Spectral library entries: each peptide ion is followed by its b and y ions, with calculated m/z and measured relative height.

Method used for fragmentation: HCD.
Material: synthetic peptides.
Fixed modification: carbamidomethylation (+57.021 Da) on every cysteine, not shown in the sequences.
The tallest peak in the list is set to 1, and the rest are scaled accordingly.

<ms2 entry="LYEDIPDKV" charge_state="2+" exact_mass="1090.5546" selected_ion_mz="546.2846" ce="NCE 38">
<mz>118.086 246.181 277.155 361.208 458.261 521.224 571.345 686.372 815.415 978.478</mz>
<RelativeIntensity>0.06 0.41 0.19 0.18 1.00 0.06 0.22 0.06 0.13 0.04</RelativeIntensity>
<ion>"y1" "y2" "b2" "y3" "y4" "b4" "y5" "y6" "y7" "y8"</ion>
</ms2>

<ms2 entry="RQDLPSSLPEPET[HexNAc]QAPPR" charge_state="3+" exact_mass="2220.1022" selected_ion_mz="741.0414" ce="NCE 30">
<mz>175.119 272.172 285.167 369.224 400.194 440.262 449.243 513.278 549.775 568.320 662.823 697.363 784.395 872.447 897.479 994.532 1001.490 1098.543 1123.574 1227.585 1324.638 1349.670</mz>
<RelativeIntensity>0.03 0.02 0.02 0.30 0.61 0.13 0.03 0.34 0.06 0.03 0.02 0.07 0.38 0.02 1.00 0.03 0.47 0.35 0.43 0.03 0.22 0.04</RelativeIntensity>
<ion>"y1" "y2" "b2" "y3" "b3" "y4" "b8++" "b4" "y8++" "y5" "y10++" "b6" "b7" "y6" "b8" "b9" "y7" "y8" "b10" "y9" "y10" "b12"</ion>
</ms2>

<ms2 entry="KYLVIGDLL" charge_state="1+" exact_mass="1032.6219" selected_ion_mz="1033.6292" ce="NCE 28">
<mz>292.166 405.250 417.234 504.318 530.318 617.402 629.387 674.424 742.471 789.451 902.535 905.534</mz>
<RelativeIntensity>0.07 0.24 0.04 0.96 0.17 1.00 0.17 0.21 0.08 0.91 0.98 0.03</RelativeIntensity>
<ion>"b2" "b3" "y4" "b4" "y5" "b5" "y6" "b6" "y7" "b7" "b8" "y8"</ion>
</ms2>

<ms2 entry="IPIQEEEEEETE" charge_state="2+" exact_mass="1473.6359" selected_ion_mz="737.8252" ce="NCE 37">
<mz>148.060 211.144 249.108 324.228 452.287 581.329 710.372 839.415 968.457 1097.500 1226.542</mz>
<RelativeIntensity>1.00 0.39 0.97 0.08 0.22 0.19 0.21 0.25 0.22 0.11 0.02</RelativeIntensity>
<ion>"y1" "b2" "y2" "b3" "b4" "b5" "b6" "b7" "b8" "b9" "b10"</ion>
</ms2>